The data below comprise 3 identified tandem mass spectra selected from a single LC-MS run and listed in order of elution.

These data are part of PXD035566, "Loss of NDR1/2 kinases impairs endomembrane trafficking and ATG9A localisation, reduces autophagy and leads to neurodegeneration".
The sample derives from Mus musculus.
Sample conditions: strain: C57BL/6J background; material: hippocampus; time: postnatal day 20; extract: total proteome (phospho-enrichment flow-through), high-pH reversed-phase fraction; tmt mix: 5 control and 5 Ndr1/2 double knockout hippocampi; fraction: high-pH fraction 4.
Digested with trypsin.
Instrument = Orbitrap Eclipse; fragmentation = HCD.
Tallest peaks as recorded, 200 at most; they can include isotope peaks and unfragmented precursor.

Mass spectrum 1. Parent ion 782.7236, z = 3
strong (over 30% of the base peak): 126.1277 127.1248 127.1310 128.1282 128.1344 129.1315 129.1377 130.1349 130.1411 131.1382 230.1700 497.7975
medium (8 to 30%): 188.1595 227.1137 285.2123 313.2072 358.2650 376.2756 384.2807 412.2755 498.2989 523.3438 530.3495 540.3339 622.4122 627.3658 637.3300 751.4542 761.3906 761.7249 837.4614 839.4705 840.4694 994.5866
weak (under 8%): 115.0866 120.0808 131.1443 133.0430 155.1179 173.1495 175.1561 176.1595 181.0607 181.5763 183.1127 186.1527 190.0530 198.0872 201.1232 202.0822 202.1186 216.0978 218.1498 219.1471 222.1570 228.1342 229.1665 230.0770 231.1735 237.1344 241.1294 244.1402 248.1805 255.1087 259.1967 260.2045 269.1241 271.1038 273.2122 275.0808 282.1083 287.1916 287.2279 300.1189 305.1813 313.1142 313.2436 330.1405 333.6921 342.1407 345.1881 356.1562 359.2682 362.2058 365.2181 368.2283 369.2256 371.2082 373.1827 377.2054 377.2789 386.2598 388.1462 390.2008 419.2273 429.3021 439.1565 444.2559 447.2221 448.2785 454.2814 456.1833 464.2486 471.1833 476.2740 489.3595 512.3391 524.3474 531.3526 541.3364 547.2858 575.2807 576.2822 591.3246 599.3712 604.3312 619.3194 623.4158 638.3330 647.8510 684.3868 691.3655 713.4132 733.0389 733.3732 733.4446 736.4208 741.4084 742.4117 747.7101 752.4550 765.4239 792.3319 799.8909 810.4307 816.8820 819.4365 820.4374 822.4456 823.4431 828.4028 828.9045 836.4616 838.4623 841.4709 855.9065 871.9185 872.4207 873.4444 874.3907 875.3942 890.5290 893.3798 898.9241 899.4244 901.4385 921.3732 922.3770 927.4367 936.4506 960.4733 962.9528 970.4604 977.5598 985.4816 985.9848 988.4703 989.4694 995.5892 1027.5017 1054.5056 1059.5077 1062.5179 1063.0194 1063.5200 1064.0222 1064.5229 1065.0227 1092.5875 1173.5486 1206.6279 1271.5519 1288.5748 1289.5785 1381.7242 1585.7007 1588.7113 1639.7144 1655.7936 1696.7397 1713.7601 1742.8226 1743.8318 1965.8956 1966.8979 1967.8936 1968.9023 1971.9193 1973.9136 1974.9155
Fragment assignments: 376.2756 y1 +K(tmt) | 523.3438 y2 +F | 622.4122 y3 +V | 751.4542 y4 +E | 454.2814 y5 2+ +R | 994.5866 y6 +S | 497.7975 y6 2+ | 647.8510 y9 2+ +AND | 1381.7242 y10 +S | 799.8909 y12 2+ +GC(cam) | 1655.7936 y13 +G | 828.4028 y13 2+ | 1742.8226 y14 +S | 871.9185 y14 2+ | 985.4816 y16 2+ +VQ | 377.2054 b1 +(tmt)-M(ox) | 476.2740 b2 +V | 604.3312 b3 +Q | 691.3655 b4 +S | 358.2650 y1-H2O | 733.4446 y4-H2O | 890.5290 y5-NH3 | 977.5598 y6-NH3 | 1092.5875 y7-NH3 | 1206.6279 y8-NH3 | 927.4367 y15-NH3 2+ | 412.2755 b2-CH4SO | 540.3339 b3-CH4SO | 627.3658 b4-CH4SO | 684.3868 b5-CH4SO | 741.4084 b6-CH4SO | 901.4385 b7-CH4SO | 988.4703 b8-CH4SO | 1059.5077 b9-CH4SO | 1173.5486 b10-CH4SO | 1288.5748 b11-CH4SO | 448.2785 a2 | 761.3906 precursor-CH4SO 3+ | 202.0822 internal SGG | 275.0808 internal GGC(cam) | 330.1405 internal QSGG | 373.1827 internal SRE | 388.1462 internal SAND | 120.0808 F immonium | 133.0430 C(cam) immonium | 230.1700 intact tag | 126.1277 reporter ion | 127.1248 reporter ion | 127.1310 reporter ion | 128.1282 reporter ion | 128.1344 reporter ion | 129.1315 reporter ion | 129.1377 reporter ion | 130.1349 reporter ion | 130.1411 reporter ion | 131.1382 reporter ion | 131.1443 reporter ion | 231.1735 intact tag M+1 | 359.2682 y1-H2O M+1 | 377.2789 y1 M+1 | 498.2989 y6 2+ M+1 | 524.3474 y2 M+1 | 541.3364 b3-CH4SO M+1 | 623.4158 y3 M+1 | 742.4117 b6-CH4SO M+1 | 752.4550 y4 M+1 | 761.7249 precursor-CH4SO 3+ M+1 | 828.9045 y13 2+ M+1 | 872.4207 y14 2+ M+1 | 985.9848 y16 2+ M+1 | 989.4694 b8-CH4SO M+1 | 995.5892 y6 M+1 | 1289.5785 b11-CH4SO M+1 | 1743.8318 y14 M+1
Suggested sequence: (tmt)-M(ox)VQSGGC(cam)SANDSREVFK(tmt) [almost certain]
Mass error: -0.8 ppm
Bond coverage: 13 of 16

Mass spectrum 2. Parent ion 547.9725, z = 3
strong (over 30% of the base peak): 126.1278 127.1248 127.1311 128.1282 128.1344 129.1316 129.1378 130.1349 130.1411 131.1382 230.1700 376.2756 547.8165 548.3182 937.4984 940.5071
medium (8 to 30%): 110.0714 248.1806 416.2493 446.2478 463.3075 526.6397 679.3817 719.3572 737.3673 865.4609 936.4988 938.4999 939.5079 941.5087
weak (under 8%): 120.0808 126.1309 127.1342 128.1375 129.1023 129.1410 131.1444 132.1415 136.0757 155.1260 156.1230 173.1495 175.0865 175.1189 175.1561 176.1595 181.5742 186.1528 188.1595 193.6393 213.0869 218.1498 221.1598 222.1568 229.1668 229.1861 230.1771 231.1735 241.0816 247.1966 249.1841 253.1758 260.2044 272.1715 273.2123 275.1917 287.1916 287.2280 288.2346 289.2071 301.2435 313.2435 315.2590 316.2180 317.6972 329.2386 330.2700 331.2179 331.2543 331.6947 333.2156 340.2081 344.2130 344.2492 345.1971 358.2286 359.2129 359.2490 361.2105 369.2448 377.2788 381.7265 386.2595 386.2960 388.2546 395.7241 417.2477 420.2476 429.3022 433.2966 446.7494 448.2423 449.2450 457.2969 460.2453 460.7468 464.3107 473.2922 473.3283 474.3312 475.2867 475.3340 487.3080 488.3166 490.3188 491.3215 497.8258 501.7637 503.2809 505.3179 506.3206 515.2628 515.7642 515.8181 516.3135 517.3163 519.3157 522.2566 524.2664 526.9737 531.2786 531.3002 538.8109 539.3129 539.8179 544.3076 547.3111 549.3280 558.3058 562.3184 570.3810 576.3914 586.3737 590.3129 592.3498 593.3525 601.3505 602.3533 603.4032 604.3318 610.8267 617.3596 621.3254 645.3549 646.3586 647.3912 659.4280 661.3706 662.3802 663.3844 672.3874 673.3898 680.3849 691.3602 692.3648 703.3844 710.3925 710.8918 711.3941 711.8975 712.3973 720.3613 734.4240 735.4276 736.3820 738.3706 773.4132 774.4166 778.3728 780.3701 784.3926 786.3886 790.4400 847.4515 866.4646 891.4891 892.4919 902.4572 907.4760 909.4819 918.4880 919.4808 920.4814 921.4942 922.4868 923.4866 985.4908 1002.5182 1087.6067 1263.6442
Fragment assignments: 376.2756 y1 +K(tmt) | 463.3075 y2 +S | 576.3914 y3 +L | 193.6393 b1 2+ +(tmt)-R | 662.3802 b3 +FE | 331.6947 b3 2+ | 790.4400 b4 +Q | 395.7241 b4 2+ | 919.4808 b5 +E | 460.2453 b5 2+ | 359.2490 y1-NH3 | 659.4280 y4-CH4SO | 516.3135 b2-NH3 | 645.3549 b3-NH3 | 773.4132 b4-NH3 | 902.4572 b5-NH3 | 1002.5182 b6-CH4SO | 891.4891 a5 | 526.6397 precursor-CH4SO 3+ | 120.0808 F immonium | 230.1700 intact tag | 126.1278 reporter ion | 126.1309 reporter ion | 127.1248 reporter ion | 127.1311 reporter ion | 127.1342 reporter ion | 128.1282 reporter ion | 128.1344 reporter ion | 128.1375 reporter ion | 129.1316 reporter ion | 129.1378 reporter ion | 129.1410 reporter ion | 130.1349 reporter ion | 130.1411 reporter ion | 131.1382 reporter ion | 131.1444 reporter ion | 132.1415 reporter ion M+1 | 231.1735 intact tag M+1 | 377.2788 y1 M+1 | 460.7468 b5 2+ M+1 | 464.3107 y2 M+1 | 517.3163 b2-NH3 M+1 | 526.9737 precursor-CH4SO 3+ M+1 | 646.3586 b3-NH3 M+1 | 663.3844 b3 M+1 | 774.4166 b4-NH3 M+1 | 892.4919 a5 M+1 | 920.4814 b5 M+1
Suggested sequence: (tmt)-RFEQEM(ox)LSK(tmt) [highly likely]
Mass error: -0.3 ppm
Bond coverage: 7 of 8

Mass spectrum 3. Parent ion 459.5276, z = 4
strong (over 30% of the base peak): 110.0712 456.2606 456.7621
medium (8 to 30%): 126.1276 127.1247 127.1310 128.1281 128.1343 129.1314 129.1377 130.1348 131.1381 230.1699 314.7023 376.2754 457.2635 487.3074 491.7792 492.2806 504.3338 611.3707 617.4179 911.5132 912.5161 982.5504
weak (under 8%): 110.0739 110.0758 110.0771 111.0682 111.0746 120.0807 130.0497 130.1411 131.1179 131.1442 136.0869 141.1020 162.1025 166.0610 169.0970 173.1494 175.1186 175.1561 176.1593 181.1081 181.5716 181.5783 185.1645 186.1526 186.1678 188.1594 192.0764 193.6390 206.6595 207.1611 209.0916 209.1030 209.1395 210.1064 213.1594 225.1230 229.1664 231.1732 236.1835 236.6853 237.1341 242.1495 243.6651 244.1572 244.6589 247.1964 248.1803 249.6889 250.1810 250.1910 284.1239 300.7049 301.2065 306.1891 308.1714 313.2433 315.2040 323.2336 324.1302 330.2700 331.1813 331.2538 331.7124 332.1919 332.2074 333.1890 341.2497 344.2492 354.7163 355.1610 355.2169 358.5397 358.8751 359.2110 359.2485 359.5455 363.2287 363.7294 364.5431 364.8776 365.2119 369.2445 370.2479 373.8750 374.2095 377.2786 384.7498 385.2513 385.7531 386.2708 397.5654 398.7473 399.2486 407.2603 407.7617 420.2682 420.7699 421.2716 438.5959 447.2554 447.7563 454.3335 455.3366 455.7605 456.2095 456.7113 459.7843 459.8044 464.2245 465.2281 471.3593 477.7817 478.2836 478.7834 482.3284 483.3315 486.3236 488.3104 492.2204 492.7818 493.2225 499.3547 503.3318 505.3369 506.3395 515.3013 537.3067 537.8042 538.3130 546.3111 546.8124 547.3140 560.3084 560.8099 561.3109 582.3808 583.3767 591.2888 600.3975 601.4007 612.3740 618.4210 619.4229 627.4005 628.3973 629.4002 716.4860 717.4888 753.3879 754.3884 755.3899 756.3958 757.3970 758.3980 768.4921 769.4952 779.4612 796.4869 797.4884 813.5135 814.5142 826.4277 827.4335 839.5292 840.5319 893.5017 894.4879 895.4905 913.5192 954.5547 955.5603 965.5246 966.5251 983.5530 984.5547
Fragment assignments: 376.2754 y1 +K(tmt) | 504.3338 y2 +Q | 617.4179 y3 +L | 716.4860 y4 +V | 386.2708 b1 +(tmt)-R | 193.6390 b1 2+ | 499.3547 b2 +I | 250.1810 b2 2+ | 628.3973 b3 +E | 314.7023 b3 2+ | 363.2287 b4 2+ +P | 796.4869 b5 +A | 398.7473 b5 2+ | 911.5132 b6 +D | 456.2606 b6 2+ | 982.5504 b7 +A | 491.7792 b7 2+ | 560.3084 b8 2+ +H | 373.8750 b8 3+ | 359.2485 y1-NH3 | 486.3236 y2-H2O | 487.3074 y2-NH3 | 244.1572 y2-NH3 2+ | 482.3284 b2-NH3 | 611.3707 b3-NH3 | 306.1891 b3-NH3 2+ | 354.7163 b4-NH3 2+ | 779.4612 b5-NH3 | 893.5017 b6-H2O | 894.4879 b6-NH3 | 447.2554 b6-H2O 2+ | 965.5246 b7-NH3 | 471.3593 a2 | 600.3975 a3 | 768.4921 a5 | 954.5547 a7 | 141.1020 internal PA-CO | 169.0970 internal PA | 181.1081 internal AH-CO | 185.1645 internal VL-CO | 209.1030 internal AH | 209.1395 internal HV-CO | 213.1594 internal VL | 237.1341 internal HV | 242.1495 internal LQ | 284.1239 internal PAD | 308.1714 internal AHV | 324.1302 internal DAH | 355.1610 internal PADA | 492.2204 internal PADAH | 591.2888 internal PADAHV | 110.0712 H immonium | 230.1699 intact tag | 126.1276 reporter ion | 127.1247 reporter ion | 127.1310 reporter ion | 128.1281 reporter ion | 128.1343 reporter ion | 129.1314 reporter ion | 129.1377 reporter ion | 130.1348 reporter ion | 130.1411 reporter ion | 131.1381 reporter ion | 131.1442 reporter ion | 186.1678 internal VL-CO M+1 | 210.1064 internal AH M+1 | 231.1732 intact tag M+1 | 244.6589 y2-NH3 2+ M+1 | 315.2040 b3 2+ M+1 | 355.2169 b4-NH3 2+ M+1 | 363.7294 b4 2+ M+1 | 374.2095 b8 3+ M+1 | 377.2786 y1 M+1 | 399.2486 b5 2+ M+1 | 447.7563 b6-H2O 2+ M+1 | 456.7621 b6 2+ M+1 | 457.2635 b6 2+ M+2 | 483.3315 b2-NH3 M+1 | 488.3104 y2-NH3 M+1 | 492.2806 b7 2+ M+1 | 492.7818 b7 2+ M+2 | 493.2225 internal PADAH M+1 | 505.3369 y2 M+1 | 506.3395 y2 M+2 | 560.8099 b8 2+ M+1 | 561.3109 b8 2+ M+2 | 601.4007 a3 M+1 | 612.3740 b3-NH3 M+1 | 618.4210 y3 M+1 | 619.4229 y3 M+2 | 629.4002 b3 M+1 | 717.4888 y4 M+1 | 769.4952 a5 M+1 | 797.4884 b5 M+1 | 895.4905 b6-NH3 M+1 | 912.5161 b6 M+1 | 913.5192 b6 M+2 | 955.5603 a7 M+1 | 966.5251 b7-NH3 M+1 | 983.5530 b7 M+1 | 984.5547 b7 M+2
Suggested sequence: (tmt)-RIEPADAHVLQK(tmt) [almost certain]
Mass error: -1.0 ppm
Bond coverage: 11 of 11